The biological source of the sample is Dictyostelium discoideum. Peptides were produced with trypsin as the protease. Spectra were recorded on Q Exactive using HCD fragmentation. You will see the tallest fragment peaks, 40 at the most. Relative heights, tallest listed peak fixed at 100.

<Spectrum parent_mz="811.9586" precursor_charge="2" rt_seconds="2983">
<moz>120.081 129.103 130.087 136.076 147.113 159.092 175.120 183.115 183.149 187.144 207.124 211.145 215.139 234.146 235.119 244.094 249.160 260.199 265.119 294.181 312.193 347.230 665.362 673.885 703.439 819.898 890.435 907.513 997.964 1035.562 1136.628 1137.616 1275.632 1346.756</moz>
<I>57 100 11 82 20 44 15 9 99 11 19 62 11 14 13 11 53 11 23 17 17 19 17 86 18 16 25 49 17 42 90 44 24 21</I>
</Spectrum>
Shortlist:
- YIPITQSTSLATLSK [99%]
PTMs: none
Theoretical neutral mass: 1621.8927 Da
Matched intensity: 67%
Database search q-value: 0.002
Protein match: Cystathionine beta-synthase (cysB, P46794)
Protein's organism: Dictyostelium discoideum
Explained peaks: 129.103: y1-H2O; 130.087: y1-NH3; 136.076: imm(Y); 147.113: y1; 183.149: int(IP-CO); 187.144: int(IT-CO); 211.145: int(IP); 215.139: int(IT); 234.146: y2; 249.160: a2; 294.181: int(PIT-H2O); 312.193: int(PIT); 347.230: y3; 665.362: y13-NH3²⁺; 673.885: y13²⁺; 907.513: y9; 1136.628: y11; 1346.756: y13